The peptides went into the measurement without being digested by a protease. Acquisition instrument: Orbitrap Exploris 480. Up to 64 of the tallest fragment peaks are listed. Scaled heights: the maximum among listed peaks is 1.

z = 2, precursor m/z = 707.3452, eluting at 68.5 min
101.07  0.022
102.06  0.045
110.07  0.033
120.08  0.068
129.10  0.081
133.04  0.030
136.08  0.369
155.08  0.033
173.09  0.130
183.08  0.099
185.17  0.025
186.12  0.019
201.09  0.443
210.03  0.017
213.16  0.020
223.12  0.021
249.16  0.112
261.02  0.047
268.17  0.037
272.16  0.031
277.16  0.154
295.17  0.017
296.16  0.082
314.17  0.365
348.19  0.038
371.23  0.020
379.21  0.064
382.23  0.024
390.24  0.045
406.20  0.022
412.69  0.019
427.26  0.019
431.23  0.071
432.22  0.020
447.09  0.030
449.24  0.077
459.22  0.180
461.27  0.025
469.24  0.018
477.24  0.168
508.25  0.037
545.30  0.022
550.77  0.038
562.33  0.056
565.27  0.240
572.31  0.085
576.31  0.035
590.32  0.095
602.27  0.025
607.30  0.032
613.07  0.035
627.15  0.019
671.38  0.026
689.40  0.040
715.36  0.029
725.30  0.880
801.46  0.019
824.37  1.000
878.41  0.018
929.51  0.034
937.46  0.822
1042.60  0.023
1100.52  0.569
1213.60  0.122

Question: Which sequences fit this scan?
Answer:
1. EALYLVC(+57.02)GERGF - 99%

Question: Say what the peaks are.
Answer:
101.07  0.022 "unassigned"
102.06  0.045 "a(1)"
110.07  0.033 "unassigned"
120.08  0.068 "imm(F)"
129.10  0.081 "unassigned"
133.04  0.030 "imm(C(cam))"
136.08  0.369 "imm(Y)"
155.08  0.033 "unassigned"
173.09  0.130 "a(2)"
183.08  0.099 "b(2)-H2O"
185.17  0.025 "LV-CO internal"
186.12  0.019 "unassigned"
201.09  0.443 "b(2)"
210.03  0.017 "unassigned"
213.16  0.020 "LV internal"
223.12  0.021 "unassigned"
249.16  0.112 "LY-CO internal"
261.02  0.047 "unassigned"
268.17  0.037 "unassigned"
272.16  0.031 "unassigned"
277.16  0.154 "LY internal"
295.17  0.017 "unassigned"
296.16  0.082 "b(3)-H2O"
314.17  0.365 "b(3)"
348.19  0.038 "ALY internal"
371.23  0.020 "unassigned"
379.21  0.064 "y(3)"
382.23  0.024 "unassigned"
390.24  0.045 "LYL internal"
406.20  0.022 "unassigned"
412.69  0.019 "y(7)^2"
427.26  0.019 "unassigned"
431.23  0.071 "unassigned"
432.22  0.020 "unassigned"
447.09  0.030 "unassigned"
449.24  0.077 "a(4)"
459.22  0.180 "b(4)-H2O"
461.27  0.025 "unassigned"
469.24  0.018 "y(8)^2"
477.24  0.168 "b(4)"
508.25  0.037 "y(4)"
545.30  0.022 "unassigned"
550.77  0.038 "y(9)^2"
562.33  0.056 "a(5)"
565.27  0.240 "y(5)"
572.31  0.085 "b(5)-H2O"
576.31  0.035 "unassigned"
590.32  0.095 "b(5)"
602.27  0.025 "unassigned"
607.30  0.032 "y(10)^2"
613.07  0.035 "unassigned"
627.15  0.019 "unassigned"
671.38  0.026 "b(6)-H2O"
689.40  0.040 "unassigned"
715.36  0.029 "unassigned"
725.30  0.880 "y(6)"
801.46  0.019 "unassigned"
824.37  1.000 "y(7)"
878.41  0.018 "unassigned"
929.51  0.034 "unassigned"
937.46  0.822 "y(8)"
1042.60  0.023 "unassigned"
1100.52  0.569 "y(9)"
1213.60  0.122 "y(10)"

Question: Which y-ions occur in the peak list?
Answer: y3, y4, y5, y6, y7, y8, y9 and y10.